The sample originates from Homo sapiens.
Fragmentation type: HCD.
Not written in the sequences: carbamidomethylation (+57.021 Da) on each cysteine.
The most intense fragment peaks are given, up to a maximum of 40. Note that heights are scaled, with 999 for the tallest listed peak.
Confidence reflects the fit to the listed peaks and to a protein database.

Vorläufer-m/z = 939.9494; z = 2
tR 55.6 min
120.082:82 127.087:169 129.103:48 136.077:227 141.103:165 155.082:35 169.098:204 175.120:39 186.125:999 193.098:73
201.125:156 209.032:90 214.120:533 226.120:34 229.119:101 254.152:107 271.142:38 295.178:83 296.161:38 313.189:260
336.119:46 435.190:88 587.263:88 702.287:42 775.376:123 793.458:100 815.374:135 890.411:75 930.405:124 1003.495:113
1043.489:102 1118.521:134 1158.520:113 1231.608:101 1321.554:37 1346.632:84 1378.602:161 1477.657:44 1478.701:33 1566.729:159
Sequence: NVVGYDLDLDRWEDIG 99%
Modifications: none; Elemental formula: C83H123N21O29; Precursor mass error: +2.5 ppm; Organism: Homo sapiens; Neutral mass: 1877.884 Da
Peaks accounted for: 136.077 = Y immonium; 186.125 = a2; 201.125 = int(DL-28); 214.120 = b2; 229.119 = int(DL); 295.178 = b3-18; 296.161 = b3-17; 313.189 = b3; 336.119 = int(GYD); 435.190 = int(VGYD); 587.263 = int(DRWE); 775.376 = y6; 890.411 = y7; 1003.495 = y8; 1118.521 = y9; 1231.608 = y10; 1346.632 = y11; 1566.729 = y13